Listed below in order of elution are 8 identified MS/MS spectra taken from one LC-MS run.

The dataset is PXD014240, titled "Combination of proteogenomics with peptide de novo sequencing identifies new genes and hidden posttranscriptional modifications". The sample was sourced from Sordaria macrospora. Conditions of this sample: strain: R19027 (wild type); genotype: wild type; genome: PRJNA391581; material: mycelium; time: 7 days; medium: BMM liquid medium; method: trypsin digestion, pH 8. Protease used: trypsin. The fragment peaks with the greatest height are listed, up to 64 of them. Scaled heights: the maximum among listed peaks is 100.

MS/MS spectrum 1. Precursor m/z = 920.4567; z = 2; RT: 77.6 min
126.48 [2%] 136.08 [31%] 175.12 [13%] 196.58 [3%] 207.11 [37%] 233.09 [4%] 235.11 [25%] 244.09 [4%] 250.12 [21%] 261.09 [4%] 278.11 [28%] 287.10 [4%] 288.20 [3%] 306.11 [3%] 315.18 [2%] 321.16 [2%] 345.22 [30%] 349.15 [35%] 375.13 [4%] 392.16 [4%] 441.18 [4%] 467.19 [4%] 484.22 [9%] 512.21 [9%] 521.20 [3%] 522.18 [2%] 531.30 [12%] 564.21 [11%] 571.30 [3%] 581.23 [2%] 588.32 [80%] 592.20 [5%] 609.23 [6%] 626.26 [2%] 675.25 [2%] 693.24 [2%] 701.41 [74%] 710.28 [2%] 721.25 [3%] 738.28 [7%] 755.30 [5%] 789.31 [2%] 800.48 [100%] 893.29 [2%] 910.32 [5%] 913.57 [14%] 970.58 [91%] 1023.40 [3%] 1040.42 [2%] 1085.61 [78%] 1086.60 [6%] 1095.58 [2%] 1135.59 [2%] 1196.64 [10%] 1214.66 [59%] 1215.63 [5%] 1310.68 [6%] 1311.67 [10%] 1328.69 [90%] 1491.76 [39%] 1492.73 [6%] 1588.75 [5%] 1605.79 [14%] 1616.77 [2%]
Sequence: AYNYNEDGIVLGWGLR
ID confidence: 0.99
Mass error: +2.0 ppm | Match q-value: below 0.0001
Labelled peaks:
126.48 [2%](?) 136.08 [31%](imm Y) 175.12 [13%](y1) 196.58 [3%](?) 207.11 [37%](a2) 233.09 [4%](?) 235.11 [25%](b2) 244.09 [4%](internal NE) 250.12 [21%](internal YN-CO) 261.09 [4%](?) 278.11 [28%](internal YN) 287.10 [4%](?) 288.20 [3%](y2) 306.11 [3%](?) 315.18 [2%](?) 321.16 [2%](a3) 345.22 [30%](y3) 349.15 [35%](b3) 375.13 [4%](?) 392.16 [4%](internal NYN) 441.18 [4%](internal YNY) 467.19 [4%](?) 484.22 [9%](a4) 512.21 [9%](b4) 521.20 [3%](internal NYNE) 522.18 [2%](internal YNED) 531.30 [12%](y4) 564.21 [11%](?) 571.30 [3%](y5-NH3) 581.23 [2%](?) 588.32 [80%](y5) 592.20 [5%](?) 609.23 [6%](b5-NH3) 626.26 [2%](b5) 675.25 [2%](?) 693.24 [2%](?) 701.41 [74%](y6) 710.28 [2%](?) 721.25 [3%](?) 738.28 [7%](b6-NH3) 755.30 [5%](b6) 789.31 [2%](?) 800.48 [100%](y7) 893.29 [2%](?) 910.32 [5%](b8-NH3) 913.57 [14%](y8) 970.58 [91%](y9) 1023.40 [3%](b9-NH3) 1040.42 [2%](?) 1085.61 [78%](y10) 1086.60 [6%](?) 1095.58 [2%](?) 1135.59 [2%](?) 1196.64 [10%](y11-H2O) 1214.66 [59%](y11) 1215.63 [5%](?) 1310.68 [6%](y12-H2O) 1311.67 [10%](y12-NH3) 1328.69 [90%](y12) 1491.76 [39%](y13) 1492.73 [6%](?) 1588.75 [5%](?) 1605.79 [14%](y14) 1616.77 [2%](?)

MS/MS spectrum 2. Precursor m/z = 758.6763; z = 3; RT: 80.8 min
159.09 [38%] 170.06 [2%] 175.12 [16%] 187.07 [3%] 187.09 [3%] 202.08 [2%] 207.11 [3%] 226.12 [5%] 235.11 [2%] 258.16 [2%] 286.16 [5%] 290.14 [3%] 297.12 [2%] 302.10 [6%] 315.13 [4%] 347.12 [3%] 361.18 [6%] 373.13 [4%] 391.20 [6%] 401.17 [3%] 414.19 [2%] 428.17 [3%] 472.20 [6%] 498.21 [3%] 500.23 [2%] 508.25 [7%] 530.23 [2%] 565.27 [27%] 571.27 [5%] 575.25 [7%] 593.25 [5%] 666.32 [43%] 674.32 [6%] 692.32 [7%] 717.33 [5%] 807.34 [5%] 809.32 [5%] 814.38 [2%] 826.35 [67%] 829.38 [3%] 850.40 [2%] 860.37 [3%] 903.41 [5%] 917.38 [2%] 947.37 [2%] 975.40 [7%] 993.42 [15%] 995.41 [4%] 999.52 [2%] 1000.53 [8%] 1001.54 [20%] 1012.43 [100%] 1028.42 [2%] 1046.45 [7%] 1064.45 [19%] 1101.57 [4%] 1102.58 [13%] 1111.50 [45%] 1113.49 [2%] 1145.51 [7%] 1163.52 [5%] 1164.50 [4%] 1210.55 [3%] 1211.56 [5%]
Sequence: FSDGSVVDADAVVWC[Carbamidomethyl]TGFADR
ID confidence: 0.99
Mass error: +0.5 ppm | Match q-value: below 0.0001
Labelled peaks:
159.09 [38%](imm W) 170.06 [2%](?) 175.12 [16%](y1) 187.07 [3%](internal DA) 187.09 [3%](?) 202.08 [2%](?) 207.11 [3%](a2) 226.12 [5%](?) 235.11 [2%](b2) 258.16 [2%](internal VW-CO) 286.16 [5%](internal VW) 290.14 [3%](y2) 297.12 [2%](?) 302.10 [6%](internal DAD) 315.13 [4%](?) 347.12 [3%](internal WC[Carbamidomethyl]) 361.18 [6%](y3) 373.13 [4%](internal DADA) 391.20 [6%](?) 401.17 [3%](internal VDAD) 414.19 [2%](?) 428.17 [3%](?) 472.20 [6%](?) 498.21 [3%](?) 500.23 [2%](?) 508.25 [7%](y4) 530.23 [2%](?) 565.27 [27%](y5) 571.27 [5%](?) 575.25 [7%](b6-H2O) 593.25 [5%](b6) 666.32 [43%](y6) 674.32 [6%](b7-H2O) 692.32 [7%](b7) 717.33 [5%](?) 807.34 [5%](b8) 809.32 [5%](y7-NH3) 814.38 [2%](?) 826.35 [67%](y7) 829.38 [3%](?) 850.40 [2%](?) 860.37 [3%](b9-H2O) 903.41 [5%](?) 917.38 [2%](?) 947.37 [2%](?) 975.40 [7%](b10-H2O) 993.42 [15%](b10) 995.41 [4%](y8-NH3) 999.52 [2%](?) 1000.53 [8%](?) 1001.54 [20%](?) 1012.43 [100%](y8) 1028.42 [2%](?) 1046.45 [7%](b11-H2O) 1064.45 [19%](b11) 1101.57 [4%](?) 1102.58 [13%](?) 1111.50 [45%](y9) 1113.49 [2%](?) 1145.51 [7%](b12-H2O) 1163.52 [5%](b12) 1164.50 [4%](?) 1210.55 [3%](?) 1211.56 [5%](?)

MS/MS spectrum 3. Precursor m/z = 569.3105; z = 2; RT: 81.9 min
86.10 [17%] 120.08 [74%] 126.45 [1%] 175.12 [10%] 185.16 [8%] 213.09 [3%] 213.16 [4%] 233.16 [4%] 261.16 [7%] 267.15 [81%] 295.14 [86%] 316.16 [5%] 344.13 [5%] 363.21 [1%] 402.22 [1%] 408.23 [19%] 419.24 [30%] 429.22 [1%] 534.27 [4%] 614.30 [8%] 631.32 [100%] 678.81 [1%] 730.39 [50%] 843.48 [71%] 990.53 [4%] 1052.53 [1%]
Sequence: FFIVPDMLR
ID confidence: 0.99
Mass error: +1.1 ppm | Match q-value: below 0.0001
Labelled peaks:
86.10 [17%](imm L/I) 120.08 [74%](imm F) 126.45 [1%](?) 175.12 [10%](y1) 185.16 [8%](internal IV-CO) 213.09 [3%](internal PD) 213.16 [4%](internal IV) 233.16 [4%](internal FI-CO) 261.16 [7%](internal FI) 267.15 [81%](a2) 295.14 [86%](b2) 316.16 [5%](y5++) 344.13 [5%](internal PDM) 363.21 [1%](?) 402.22 [1%](y3-NH3) 408.23 [19%](b3) 419.24 [30%](y3) 429.22 [1%](?) 534.27 [4%](y4) 614.30 [8%](y5-NH3) 631.32 [100%](y5) 678.81 [1%](?) 730.39 [50%](y6) 843.48 [71%](y7) 990.53 [4%](?) 1052.53 [1%](?)

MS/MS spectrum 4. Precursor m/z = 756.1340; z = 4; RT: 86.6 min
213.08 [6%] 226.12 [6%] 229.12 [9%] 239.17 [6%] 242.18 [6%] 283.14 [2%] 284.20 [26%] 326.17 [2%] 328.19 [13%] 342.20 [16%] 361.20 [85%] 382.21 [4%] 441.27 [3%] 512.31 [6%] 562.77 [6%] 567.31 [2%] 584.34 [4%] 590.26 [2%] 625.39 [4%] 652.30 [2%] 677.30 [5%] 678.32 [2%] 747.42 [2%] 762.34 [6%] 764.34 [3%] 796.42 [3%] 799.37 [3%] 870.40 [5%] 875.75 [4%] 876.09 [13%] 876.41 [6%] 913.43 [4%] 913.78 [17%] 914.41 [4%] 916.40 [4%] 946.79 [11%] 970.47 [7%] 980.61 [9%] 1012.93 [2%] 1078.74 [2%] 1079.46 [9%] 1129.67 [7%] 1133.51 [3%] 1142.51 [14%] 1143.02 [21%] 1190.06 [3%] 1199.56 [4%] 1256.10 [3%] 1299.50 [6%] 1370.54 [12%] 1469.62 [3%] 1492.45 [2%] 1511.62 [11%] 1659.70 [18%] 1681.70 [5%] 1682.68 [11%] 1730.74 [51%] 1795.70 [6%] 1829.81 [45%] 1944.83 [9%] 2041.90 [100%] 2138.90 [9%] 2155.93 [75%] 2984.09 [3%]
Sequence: LAVIDLLKNPDVAFFRDENSSSNDWR
ID confidence: 0.99
Mass error: +2.5 ppm | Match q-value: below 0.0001
Labelled peaks:
213.08 [6%](?) 226.12 [6%](?) 229.12 [9%](internal ID) 239.17 [6%](?) 242.18 [6%](internal LK) 283.14 [2%](?) 284.20 [26%](b3) 326.17 [2%](?) 328.19 [13%](internal VID) 342.20 [16%](internal IDL) 361.20 [85%](y2) 382.21 [4%](?) 441.27 [3%](internal VIDL) 512.31 [6%](b5) 562.77 [6%](?) 567.31 [2%](?) 584.34 [4%](?) 590.26 [2%](y4) 625.39 [4%](b6) 652.30 [2%](?) 677.30 [5%](y5) 678.32 [2%](?) 747.42 [2%](?) 762.34 [6%](?) 764.34 [3%](y6) 796.42 [3%](?) 799.37 [3%](?) 870.40 [5%](?) 875.75 [4%](y22+++) 876.09 [13%](?) 876.41 [6%](?) 913.43 [4%](y23+++) 913.78 [17%](?) 914.41 [4%](?) 916.40 [4%](?) 946.79 [11%](?) 970.47 [7%](?) 980.61 [9%](b9) 1012.93 [2%](y17-NH3++) 1078.74 [2%](?) 1079.46 [9%](?) 1129.67 [7%](?) 1133.51 [3%](y19-H2O++) 1142.51 [14%](y19++) 1143.02 [21%](?) 1190.06 [3%](y20-H2O++) 1199.56 [4%](?) 1256.10 [3%](?) 1299.50 [6%](?) 1370.54 [12%](?) 1469.62 [3%](?) 1492.45 [2%](?) 1511.62 [11%](?) 1659.70 [18%](y13) 1681.70 [5%](?) 1682.68 [11%](?) 1730.74 [51%](y14) 1795.70 [6%](?) 1829.81 [45%](y15) 1944.83 [9%](y16) 2041.90 [100%](y17) 2138.90 [9%](y18-NH3) 2155.93 [75%](y18) 2984.09 [3%](?)

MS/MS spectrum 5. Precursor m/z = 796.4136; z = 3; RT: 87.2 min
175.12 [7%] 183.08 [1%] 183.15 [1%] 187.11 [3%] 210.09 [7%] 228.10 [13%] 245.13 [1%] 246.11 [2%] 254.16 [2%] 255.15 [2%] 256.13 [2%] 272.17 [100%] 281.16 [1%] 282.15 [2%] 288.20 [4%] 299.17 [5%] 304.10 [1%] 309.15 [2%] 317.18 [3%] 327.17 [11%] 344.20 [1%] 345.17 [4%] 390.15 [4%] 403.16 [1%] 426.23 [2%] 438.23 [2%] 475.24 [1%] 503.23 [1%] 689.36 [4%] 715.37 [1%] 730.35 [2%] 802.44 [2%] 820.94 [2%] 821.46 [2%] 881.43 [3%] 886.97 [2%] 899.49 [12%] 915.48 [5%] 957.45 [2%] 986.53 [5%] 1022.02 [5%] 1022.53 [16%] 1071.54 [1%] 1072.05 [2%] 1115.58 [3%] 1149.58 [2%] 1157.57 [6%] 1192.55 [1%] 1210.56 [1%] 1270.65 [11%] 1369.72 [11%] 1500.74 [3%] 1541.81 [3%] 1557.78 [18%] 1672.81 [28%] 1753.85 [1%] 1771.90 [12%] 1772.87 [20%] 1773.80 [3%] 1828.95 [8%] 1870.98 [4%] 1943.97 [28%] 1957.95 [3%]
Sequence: ASSVVDGMVLSLSGLWGGQRDPR
ID confidence: 0.90
Mass error: +5.3 ppm | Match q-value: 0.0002
Labelled peaks:
175.12 [7%](y1) 183.08 [1%](?) 183.15 [1%](?) 187.11 [3%](internal SV) 210.09 [7%](?) 228.10 [13%](b3-H2O) 245.13 [1%](?) 246.11 [2%](b3) 254.16 [2%](y2-H2O) 255.15 [2%](y2-NH3) 256.13 [2%](?) 272.17 [100%](y2) 281.16 [1%](?) 282.15 [2%](?) 288.20 [4%](?) 299.17 [5%](?) 304.10 [1%](internal DGM) 309.15 [2%](?) 317.18 [3%](a4) 327.17 [11%](b4-H2O) 344.20 [1%](internal MVL) 345.17 [4%](b4) 390.15 [4%](?) 403.16 [1%](internal VDGM) 426.23 [2%](b5-H2O) 438.23 [2%](?) 475.24 [1%](?) 503.23 [1%](?) 689.36 [4%](?) 715.37 [1%](?) 730.35 [2%](?) 802.44 [2%](?) 820.94 [2%](y15++) 821.46 [2%](?) 881.43 [3%](?) 886.97 [2%](?) 899.49 [12%](?) 915.48 [5%](?) 957.45 [2%](?) 986.53 [5%](?) 1022.02 [5%](y19++) 1022.53 [16%](?) 1071.54 [1%](y20++) 1072.05 [2%](?) 1115.58 [3%](?) 1149.58 [2%](y22-H2O++) 1157.57 [6%](?) 1192.55 [1%](?) 1210.56 [1%](?) 1270.65 [11%](?) 1369.72 [11%](?) 1500.74 [3%](?) 1541.81 [3%](y14) 1557.78 [18%](?) 1672.81 [28%](?) 1753.85 [1%](?) 1771.90 [12%](y16) 1772.87 [20%](?) 1773.80 [3%](?) 1828.95 [8%](y17) 1870.98 [4%](?) 1943.97 [28%](y18) 1957.95 [3%](?)
Probably mixed in: WEAPFVYTDEYSPLTNADLR, 3+, precursor 796.38. Ions: y2 at 288.20; y6 at 689.36; b6 at 730.35; y7 at 802.44; y8 at 899.49; y9 at 986.53

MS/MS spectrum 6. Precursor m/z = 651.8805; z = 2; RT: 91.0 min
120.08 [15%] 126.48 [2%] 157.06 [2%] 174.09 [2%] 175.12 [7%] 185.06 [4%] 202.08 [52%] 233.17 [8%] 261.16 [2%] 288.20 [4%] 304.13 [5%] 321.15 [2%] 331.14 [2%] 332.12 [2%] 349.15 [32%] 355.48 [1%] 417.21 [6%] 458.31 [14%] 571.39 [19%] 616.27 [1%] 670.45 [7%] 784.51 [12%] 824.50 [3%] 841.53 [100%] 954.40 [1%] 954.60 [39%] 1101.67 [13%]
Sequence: SNFIGNVLGLLR
ID confidence: 0.99
Mass error: +0.7 ppm | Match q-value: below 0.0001
Labelled peaks:
120.08 [15%](imm F) 126.48 [2%](?) 157.06 [2%](?) 174.09 [2%](a2) 175.12 [7%](y1) 185.06 [4%](b2-NH3) 202.08 [52%](b2) 233.17 [8%](internal FI-CO) 261.16 [2%](internal FI) 288.20 [4%](y2) 304.13 [5%](?) 321.15 [2%](a3) 331.14 [2%](b3-H2O) 332.12 [2%](b3-NH3) 349.15 [32%](b3) 355.48 [1%](?) 417.21 [6%](?) 458.31 [14%](y4) 571.39 [19%](y5) 616.27 [1%](b6-NH3) 670.45 [7%](y6) 784.51 [12%](y7) 824.50 [3%](y8-NH3) 841.53 [100%](y8) 954.40 [1%](?) 954.60 [39%](y9) 1101.67 [13%](y10)

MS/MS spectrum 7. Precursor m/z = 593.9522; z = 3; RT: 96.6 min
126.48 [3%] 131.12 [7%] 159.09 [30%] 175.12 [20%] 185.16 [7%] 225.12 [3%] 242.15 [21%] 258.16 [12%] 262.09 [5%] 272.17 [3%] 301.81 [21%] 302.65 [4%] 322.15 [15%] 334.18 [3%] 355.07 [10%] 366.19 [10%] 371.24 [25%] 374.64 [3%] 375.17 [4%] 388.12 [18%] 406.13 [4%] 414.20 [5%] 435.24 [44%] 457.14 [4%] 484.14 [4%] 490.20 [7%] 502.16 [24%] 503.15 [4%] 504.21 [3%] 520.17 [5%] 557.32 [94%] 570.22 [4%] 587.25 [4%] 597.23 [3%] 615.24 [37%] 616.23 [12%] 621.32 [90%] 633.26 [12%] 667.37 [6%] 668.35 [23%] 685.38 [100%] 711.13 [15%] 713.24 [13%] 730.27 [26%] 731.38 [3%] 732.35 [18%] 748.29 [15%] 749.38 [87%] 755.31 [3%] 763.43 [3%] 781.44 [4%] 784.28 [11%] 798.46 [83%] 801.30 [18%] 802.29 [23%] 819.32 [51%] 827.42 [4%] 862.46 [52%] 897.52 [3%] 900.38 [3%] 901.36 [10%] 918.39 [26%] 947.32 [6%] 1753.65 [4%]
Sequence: EEM[Oxidation]NLDAVLQWLM[Oxidation]R
ID confidence: 0.99
Mass error: +0.9 ppm | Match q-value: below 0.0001
Labelled peaks:
126.48 [3%](?) 131.12 [7%](?) 159.09 [30%](imm W) 175.12 [20%](y1) 185.16 [7%](?) 225.12 [3%](?) 242.15 [21%](internal LQ) 258.16 [12%](y2-CH4SO) 262.09 [5%](internal M[Oxidation]N) 272.17 [3%](?) 301.81 [21%](?) 302.65 [4%](y4-NH3++) 322.15 [15%](y2) 334.18 [3%](?) 355.07 [10%](?) 366.19 [10%](?) 371.24 [25%](y3-CH4SO) 374.64 [3%](?) 375.17 [4%](internal M[Oxidation]NL) 388.12 [18%](b3-H2O) 406.13 [4%](b3) 414.20 [5%](?) 435.24 [44%](y3) 457.14 [4%](?) 484.14 [4%](?) 490.20 [7%](internal M[Oxidation]NLD) 502.16 [24%](b4-H2O) 503.15 [4%](b4-NH3) 504.21 [3%](internal EM[Oxidation]NL) 520.17 [5%](b4) 557.32 [94%](y4-CH4SO) 570.22 [4%](?) 587.25 [4%](?) 597.23 [3%](?) 615.24 [37%](b5-H2O) 616.23 [12%](b5-NH3) 621.32 [90%](y4) 633.26 [12%](b5) 667.37 [6%](?) 668.35 [23%](?) 685.38 [100%](y5-CH4SO) 711.13 [15%](?) 713.24 [13%](?) 730.27 [26%](b6-H2O) 731.38 [3%](?) 732.35 [18%](y5-NH3) 748.29 [15%](b6) 749.38 [87%](y5) 755.31 [3%](?) 763.43 [3%](?) 781.44 [4%](?) 784.28 [11%](?) 798.46 [83%](y6-CH4SO) 801.30 [18%](b7-H2O) 802.29 [23%](b7-NH3) 819.32 [51%](b7) 827.42 [4%](?) 862.46 [52%](y6) 897.52 [3%](?) 900.38 [3%](b8-H2O) 901.36 [10%](b8-NH3) 918.39 [26%](b8) 947.32 [6%](?) 1753.65 [4%](?)

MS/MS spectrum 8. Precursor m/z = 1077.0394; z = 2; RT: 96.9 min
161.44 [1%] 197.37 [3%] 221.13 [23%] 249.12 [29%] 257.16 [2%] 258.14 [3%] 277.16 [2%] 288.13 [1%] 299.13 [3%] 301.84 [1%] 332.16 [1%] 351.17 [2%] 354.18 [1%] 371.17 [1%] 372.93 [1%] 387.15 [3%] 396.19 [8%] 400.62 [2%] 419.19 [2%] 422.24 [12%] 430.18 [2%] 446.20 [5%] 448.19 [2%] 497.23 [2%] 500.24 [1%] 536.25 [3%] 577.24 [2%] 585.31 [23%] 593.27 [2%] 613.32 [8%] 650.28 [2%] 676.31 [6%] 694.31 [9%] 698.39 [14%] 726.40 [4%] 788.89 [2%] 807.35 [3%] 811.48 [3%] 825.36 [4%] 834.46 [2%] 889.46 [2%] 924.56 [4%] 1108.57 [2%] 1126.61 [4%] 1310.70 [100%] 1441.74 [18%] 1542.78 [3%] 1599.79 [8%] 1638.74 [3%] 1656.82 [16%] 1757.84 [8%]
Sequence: TFFTGGTMPSSDLLLYFQK
ID confidence: 0.99
Mass error: +4.3 ppm | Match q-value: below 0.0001
Labelled peaks:
161.44 [1%](?) 197.37 [3%](?) 221.13 [23%](a2) 249.12 [29%](b2) 257.16 [2%](y2-H2O) 258.14 [3%](y2-NH3) 277.16 [2%](internal LY) 288.13 [1%](?) 299.13 [3%](?) 301.84 [1%](?) 332.16 [1%](?) 351.17 [2%](?) 354.18 [1%](?) 371.17 [1%](?) 372.93 [1%](?) 387.15 [3%](internal PSSD) 396.19 [8%](b3) 400.62 [2%](?) 419.19 [2%](?) 422.24 [12%](y3) 430.18 [2%](?) 446.20 [5%](?) 448.19 [2%](?) 497.23 [2%](b4) 500.24 [1%](internal PSSDL) 536.25 [3%](b5-H2O) 577.24 [2%](?) 585.31 [23%](y4) 593.27 [2%](b6-H2O) 613.32 [8%](internal PSSDLL) 650.28 [2%](?) 676.31 [6%](?) 694.31 [9%](b7-H2O) 698.39 [14%](y5) 726.40 [4%](?) 788.89 [2%](?) 807.35 [3%](?) 811.48 [3%](y6) 825.36 [4%](b8-H2O) 834.46 [2%](?) 889.46 [2%](?) 924.56 [4%](y7) 1108.57 [2%](?) 1126.61 [4%](y9) 1310.70 [100%](y11) 1441.74 [18%](y12) 1542.78 [3%](y13) 1599.79 [8%](y14) 1638.74 [3%](?) 1656.82 [16%](y15) 1757.84 [8%](?)